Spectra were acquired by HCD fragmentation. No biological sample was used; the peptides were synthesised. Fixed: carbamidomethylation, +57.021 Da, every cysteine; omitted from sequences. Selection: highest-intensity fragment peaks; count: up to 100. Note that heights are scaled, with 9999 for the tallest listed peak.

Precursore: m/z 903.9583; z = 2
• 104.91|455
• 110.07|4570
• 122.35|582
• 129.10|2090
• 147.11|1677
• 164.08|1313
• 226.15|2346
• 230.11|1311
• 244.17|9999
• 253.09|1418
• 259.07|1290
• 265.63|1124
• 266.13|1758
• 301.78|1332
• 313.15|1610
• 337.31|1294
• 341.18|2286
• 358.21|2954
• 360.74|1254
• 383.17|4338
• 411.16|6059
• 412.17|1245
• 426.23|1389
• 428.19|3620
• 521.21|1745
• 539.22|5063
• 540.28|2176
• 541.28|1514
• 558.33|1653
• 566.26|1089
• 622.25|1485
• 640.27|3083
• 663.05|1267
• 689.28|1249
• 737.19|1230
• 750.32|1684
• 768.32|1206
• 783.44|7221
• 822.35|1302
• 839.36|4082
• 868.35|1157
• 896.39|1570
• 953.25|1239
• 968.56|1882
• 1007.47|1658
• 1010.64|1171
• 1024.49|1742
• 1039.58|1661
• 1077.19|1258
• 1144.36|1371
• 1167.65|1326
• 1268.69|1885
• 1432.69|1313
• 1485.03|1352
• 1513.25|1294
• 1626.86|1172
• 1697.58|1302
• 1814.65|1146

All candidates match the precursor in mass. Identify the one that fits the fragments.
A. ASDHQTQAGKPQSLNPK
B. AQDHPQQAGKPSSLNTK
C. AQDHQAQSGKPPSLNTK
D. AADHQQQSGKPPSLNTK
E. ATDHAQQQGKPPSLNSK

Option A.

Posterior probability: 99%
Ion assignments: H immonium at 110.07, y1-H2O at 129.10, y1 at 147.11, y2-H2O at 226.15, int. QT at 230.11, y2 at 244.17, int. DH at 253.09, int. HQ at 266.13, int. PQS at 313.15, y3-NH3 at 341.18, y3 at 358.21, a4 at 383.17, b4 at 411.16, int. PQSL at 426.23, b5-H2O at 521.21, b5 at 539.22, y5 at 558.33, b6-H2O at 622.25, b6 at 640.27, b7-H2O at 750.32, b7 at 768.32, y7 at 783.44, b8 at 839.36, b9 at 896.39, y9 at 968.56, b10-NH3 at 1007.47, b10 at 1024.49, y10 at 1039.58, y11 at 1167.65, y12 at 1268.69, b14-NH3 at 1432.69